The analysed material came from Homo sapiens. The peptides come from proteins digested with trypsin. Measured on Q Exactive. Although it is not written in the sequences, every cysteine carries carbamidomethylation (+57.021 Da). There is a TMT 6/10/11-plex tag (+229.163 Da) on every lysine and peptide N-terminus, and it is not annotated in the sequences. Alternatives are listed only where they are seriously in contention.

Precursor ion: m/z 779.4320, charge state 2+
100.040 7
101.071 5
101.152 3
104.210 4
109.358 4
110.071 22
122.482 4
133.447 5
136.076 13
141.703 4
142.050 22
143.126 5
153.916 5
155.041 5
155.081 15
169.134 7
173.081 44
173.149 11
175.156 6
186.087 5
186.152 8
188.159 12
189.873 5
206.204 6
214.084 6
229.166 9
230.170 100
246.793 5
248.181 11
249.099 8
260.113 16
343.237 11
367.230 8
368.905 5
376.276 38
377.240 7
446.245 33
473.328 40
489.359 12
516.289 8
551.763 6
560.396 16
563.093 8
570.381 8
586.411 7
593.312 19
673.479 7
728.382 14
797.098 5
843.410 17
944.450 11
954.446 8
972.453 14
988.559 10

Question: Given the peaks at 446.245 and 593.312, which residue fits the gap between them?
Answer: They sit 147.067 apart, and that matches phenylalanine (F) (residue mass 147.068).

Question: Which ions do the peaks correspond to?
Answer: [(376.276, "y1 +K"), (473.328, "y2 +P"), (586.411, "y3 +L"), (446.245, "b2 +TD"), (593.312, "b3 +F"), (843.410, "b5 +YS"), (972.453, "b6 +E"), (954.446, "b6-H2O"), (944.450, "a6"), (136.076, "imm. Y"), (230.170, "whole tag")]

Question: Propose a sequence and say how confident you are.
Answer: TDFYSELPK
Probability: 0.99
Other possibilities: none in contention

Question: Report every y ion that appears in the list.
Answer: y1, y2 and y3.

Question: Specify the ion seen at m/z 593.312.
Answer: The annotation at m/z 593.312 is b3, which stands for the first 3 residues (TDF), charge 1+.

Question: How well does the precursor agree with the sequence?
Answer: The theoretical value, m/z 779.4319, yields a relative error of +0.2 ppm.